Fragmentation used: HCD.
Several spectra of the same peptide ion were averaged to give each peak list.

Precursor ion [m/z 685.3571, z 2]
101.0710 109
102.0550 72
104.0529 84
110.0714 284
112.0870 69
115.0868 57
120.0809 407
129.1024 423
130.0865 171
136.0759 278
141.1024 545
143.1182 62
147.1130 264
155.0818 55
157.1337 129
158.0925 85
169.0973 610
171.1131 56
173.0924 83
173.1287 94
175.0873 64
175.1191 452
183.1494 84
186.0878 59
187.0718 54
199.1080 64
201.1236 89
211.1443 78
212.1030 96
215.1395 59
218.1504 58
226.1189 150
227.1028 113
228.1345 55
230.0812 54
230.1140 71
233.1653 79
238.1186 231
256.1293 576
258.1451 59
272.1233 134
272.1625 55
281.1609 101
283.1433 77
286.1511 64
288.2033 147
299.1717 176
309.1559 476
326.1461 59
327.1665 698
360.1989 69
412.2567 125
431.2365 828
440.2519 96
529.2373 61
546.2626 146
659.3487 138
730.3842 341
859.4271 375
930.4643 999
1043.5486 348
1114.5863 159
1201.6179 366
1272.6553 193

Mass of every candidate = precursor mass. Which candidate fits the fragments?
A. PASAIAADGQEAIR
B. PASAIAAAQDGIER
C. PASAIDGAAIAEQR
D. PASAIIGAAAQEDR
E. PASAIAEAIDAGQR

Option: E; peptide: PASAIAEAIDAGQR.

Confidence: high
Fragment ions: 101.0710 is Q immonium | 102.0550 is E immonium | 112.0870 is R-17 immonium | 141.1024 is a2 | 158.0925 is y1-17 | 169.0973 is b2 | 175.1191 is y1 | 186.0878 is GQ internal | 187.0718 is DA internal | 212.1030 is ASA-18 internal | 228.1345 is a3 | 230.1140 is ASA internal | 238.1186 is b3-18 | 256.1293 is b3 | 272.1233 is AEA internal | 272.1625 is SAI internal | 286.1511 is y2-17 | 299.1717 is a4 | 309.1559 is b4-18 | 327.1665 is b4 | 360.1989 is y3 | 412.2567 is a5 | 431.2365 is y4 | 440.2519 is b5 | 529.2373 is y5-17 | 546.2626 is y5 | 659.3487 is y6 | 730.3842 is y7 | 859.4271 is y8 | 930.4643 is y9 | 1043.5486 is y10 | 1114.5863 is y11 | 1201.6179 is y12 | 1272.6553 is y13